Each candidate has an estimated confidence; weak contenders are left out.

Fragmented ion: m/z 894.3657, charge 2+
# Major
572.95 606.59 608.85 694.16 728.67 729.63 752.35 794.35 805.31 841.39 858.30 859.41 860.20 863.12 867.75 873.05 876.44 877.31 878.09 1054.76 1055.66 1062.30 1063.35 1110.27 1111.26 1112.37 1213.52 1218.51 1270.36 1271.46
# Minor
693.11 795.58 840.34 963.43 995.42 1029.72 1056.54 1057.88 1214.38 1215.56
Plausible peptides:
1) EAMWC[+57.0215]DSTNSTTEAGK [0.90]
Calculated mass: 1786.7138 Da; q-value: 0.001; Measured neutral mass: 1786.717 Da
Interpreted peaks: y7 693.11; y10 995.42; y11 1110.27; y12 1270.36; y14^2 794.35; b8-H2O 963.43; y12 iso1 1271.46

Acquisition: Digested with trypsin. The method of fragmentation was CID. Fragment tolerance: 0.5 m/z.